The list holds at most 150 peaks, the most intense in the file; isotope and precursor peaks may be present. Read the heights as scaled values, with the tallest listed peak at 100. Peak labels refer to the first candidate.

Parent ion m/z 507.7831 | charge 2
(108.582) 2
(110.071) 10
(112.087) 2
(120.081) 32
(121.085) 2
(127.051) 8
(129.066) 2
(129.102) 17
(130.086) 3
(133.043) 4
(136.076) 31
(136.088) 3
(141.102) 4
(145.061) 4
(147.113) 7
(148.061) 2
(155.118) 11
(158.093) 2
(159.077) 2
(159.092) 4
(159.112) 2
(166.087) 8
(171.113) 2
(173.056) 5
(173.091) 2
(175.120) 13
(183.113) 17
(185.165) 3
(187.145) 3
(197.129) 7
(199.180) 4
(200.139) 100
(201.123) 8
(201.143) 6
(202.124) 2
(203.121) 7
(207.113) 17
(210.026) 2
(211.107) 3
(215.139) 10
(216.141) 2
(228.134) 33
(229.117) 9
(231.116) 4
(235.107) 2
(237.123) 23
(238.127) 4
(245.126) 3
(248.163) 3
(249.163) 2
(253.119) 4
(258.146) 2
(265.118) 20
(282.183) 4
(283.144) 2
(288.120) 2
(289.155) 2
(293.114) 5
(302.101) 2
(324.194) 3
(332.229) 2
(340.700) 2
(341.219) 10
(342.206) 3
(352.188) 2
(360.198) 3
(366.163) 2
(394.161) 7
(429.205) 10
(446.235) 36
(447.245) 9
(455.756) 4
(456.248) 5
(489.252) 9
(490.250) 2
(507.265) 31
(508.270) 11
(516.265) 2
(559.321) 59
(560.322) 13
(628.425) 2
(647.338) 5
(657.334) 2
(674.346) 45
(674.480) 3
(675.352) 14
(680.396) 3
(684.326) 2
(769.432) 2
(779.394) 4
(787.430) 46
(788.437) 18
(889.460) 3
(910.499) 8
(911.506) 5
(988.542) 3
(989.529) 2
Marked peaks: 200.139 (a2) | 559.321 (y5) | 787.430 (y7) | 674.346 (y6) | 446.235 (y4) | 228.134 (b2) | 788.437 (y7 M+1) | 675.352 (y6 M+1) | 560.322 (y5 M+1) | 175.120 (y1) | 429.205 (y4-NH3) | 341.219 (b3) | 229.117 (internal LD) | 201.123 (internal LD-CO) | 201.143 (a2 M+1) | 456.248 (b4) | 324.194 (b3-NH3) | 211.107 (b2-NH3) | 245.126 (y2-NH3) | 158.093 (y1-NH3) | 112.087 (Imm-R-NH3)
First choice: NLLDLPSSR
Probability: 99%
Mods: none; Molecular formula: C43H75N13O15; Monoisotopic mass: 1013.5506 Da; Taxon: Homo sapiens; Order taken from the database: N1-L2, P6-S8

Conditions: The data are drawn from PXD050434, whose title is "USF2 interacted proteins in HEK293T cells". Sample organism: Homo sapiens. Digestion: trypsin. The mass spectrometer used was Orbitrap Exploris 240, with HCD as the fragmentation method.